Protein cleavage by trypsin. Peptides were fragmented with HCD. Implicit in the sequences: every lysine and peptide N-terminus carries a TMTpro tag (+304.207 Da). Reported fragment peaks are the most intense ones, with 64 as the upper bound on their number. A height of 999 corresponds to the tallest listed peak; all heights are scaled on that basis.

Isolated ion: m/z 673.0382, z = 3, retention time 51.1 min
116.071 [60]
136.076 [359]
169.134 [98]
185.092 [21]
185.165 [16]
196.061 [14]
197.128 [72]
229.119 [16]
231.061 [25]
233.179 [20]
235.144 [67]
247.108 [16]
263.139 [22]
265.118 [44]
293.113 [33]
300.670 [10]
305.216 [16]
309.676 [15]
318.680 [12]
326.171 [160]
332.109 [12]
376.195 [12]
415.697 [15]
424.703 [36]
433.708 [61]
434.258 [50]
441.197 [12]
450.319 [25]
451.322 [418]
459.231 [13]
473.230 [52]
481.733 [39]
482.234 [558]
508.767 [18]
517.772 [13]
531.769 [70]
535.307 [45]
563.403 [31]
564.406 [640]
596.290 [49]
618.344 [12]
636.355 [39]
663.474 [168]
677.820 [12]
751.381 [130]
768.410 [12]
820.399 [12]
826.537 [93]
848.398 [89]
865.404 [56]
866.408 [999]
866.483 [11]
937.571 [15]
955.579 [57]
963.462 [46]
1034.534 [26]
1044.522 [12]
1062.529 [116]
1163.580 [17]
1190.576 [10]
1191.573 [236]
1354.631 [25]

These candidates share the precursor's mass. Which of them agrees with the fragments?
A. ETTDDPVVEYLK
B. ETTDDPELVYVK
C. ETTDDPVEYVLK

Candidate C, ETTDDPVEYVLK.

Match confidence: confident
Peak assignments: b5 = 866.408; y2 = 564.406; y1 = 451.322; imm(Y) = 136.076; b8 = 1191.573; y3 = 663.474; internal PVE = 326.171; b4 = 751.381; b7 = 1062.529; internal PV-CO = 169.134; y4 = 826.537; b5-H2O = 848.398; internal PV = 197.128; internal YV-CO = 235.144; y5 = 955.579; b1 = 434.258; b6 = 963.462; b2 = 535.307; internal EY-CO = 265.118; b3 = 636.355; internal EY = 293.113; a7 = 1034.534; b9 = 1354.631; internal DD = 231.061; internal YV = 263.139; a8 = 1163.580; intact tag = 305.216; internal VE = 229.119; y5-H2O = 937.571; b3-H2O = 618.344; internal DPVE = 441.197; internal TDD = 332.109; b7-H2O = 1044.522